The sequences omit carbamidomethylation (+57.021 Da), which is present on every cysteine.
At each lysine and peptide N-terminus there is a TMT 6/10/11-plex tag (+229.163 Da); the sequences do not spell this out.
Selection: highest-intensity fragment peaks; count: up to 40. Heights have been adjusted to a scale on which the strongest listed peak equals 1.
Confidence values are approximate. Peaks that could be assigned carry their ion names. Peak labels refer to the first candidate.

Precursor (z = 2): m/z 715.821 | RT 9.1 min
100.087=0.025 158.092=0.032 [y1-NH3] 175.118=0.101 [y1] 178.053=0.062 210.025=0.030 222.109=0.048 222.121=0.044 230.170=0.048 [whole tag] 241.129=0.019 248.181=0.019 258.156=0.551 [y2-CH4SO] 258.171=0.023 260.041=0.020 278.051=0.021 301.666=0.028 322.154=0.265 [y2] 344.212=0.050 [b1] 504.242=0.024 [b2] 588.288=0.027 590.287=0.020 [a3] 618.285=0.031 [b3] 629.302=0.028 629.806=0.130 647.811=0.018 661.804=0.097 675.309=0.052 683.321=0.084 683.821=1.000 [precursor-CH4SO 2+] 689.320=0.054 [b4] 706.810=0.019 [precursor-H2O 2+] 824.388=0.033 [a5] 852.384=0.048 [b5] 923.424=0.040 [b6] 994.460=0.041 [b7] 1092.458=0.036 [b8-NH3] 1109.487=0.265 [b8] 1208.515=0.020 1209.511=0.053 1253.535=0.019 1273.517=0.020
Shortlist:
1. NCNAYAADM[Oxidation]R, confident
Modifications: oxidation on M9
Molecular formula: C54[13C]4H92N17[15N]O20S2
Explained intensity: 75%
Backbone bonds with an ion: 9 of 9
Order not shown by the fragments: none

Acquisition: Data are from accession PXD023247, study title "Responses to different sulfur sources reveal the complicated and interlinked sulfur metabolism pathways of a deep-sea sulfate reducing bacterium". The biological material was derived from Oceanidesulfovibrio marinus. Sample details: run type: fraction series; strain: CS1; material: cells. The enzyme used for digestion was trypsin. Acquisition: HCD on Q Exactive Plus.